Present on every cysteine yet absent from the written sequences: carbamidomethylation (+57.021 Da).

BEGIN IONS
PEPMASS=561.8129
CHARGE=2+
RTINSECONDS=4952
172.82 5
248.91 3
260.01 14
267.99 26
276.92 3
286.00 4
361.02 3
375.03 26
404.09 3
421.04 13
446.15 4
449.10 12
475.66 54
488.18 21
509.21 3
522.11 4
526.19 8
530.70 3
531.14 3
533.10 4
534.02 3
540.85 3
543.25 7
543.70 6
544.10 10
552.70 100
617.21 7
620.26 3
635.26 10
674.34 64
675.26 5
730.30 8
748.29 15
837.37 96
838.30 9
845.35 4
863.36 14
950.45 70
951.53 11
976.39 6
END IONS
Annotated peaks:
552.70	parent-H2O^2
837.37	y6
950.45	y7
674.34	y5
475.66	y7^2
375.03	y3
267.99	b3-H2O
488.18	y4
748.29	b6
863.36	b7
260.01	y2
421.04	a4
449.10	b4
951.53	y7 13C
635.26	b5
838.30	y6 13C
730.30	b6-H2O
526.19	y8^2
617.21	b5-H2O
976.39	b8
675.26	y5 13C
286.00	b3
845.35	b7-H2O
Suggested sequence: ATLYWLDLK
Assignment confidence: 0.99
Formula: C55H83N11O14; Calculated monoisotopic mass: 1121.6121 Da; Explained intensity: 89%; Measured neutral mass: 1121.611 Da; Residues the ladder does not order: none

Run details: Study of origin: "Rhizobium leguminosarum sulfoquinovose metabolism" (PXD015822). Taxon: Rhizobium cf. leguminosarum. Sample details: material: whole cell lysate; treatment: sulfoquinovose. Proteins were cut into peptides with trypsin. For these measurements the instrument was LTQ Orbitrap Elite and fragmentation was done by CID. Low-resolution MS/MS; allow 0.5 m/z on fragment masses.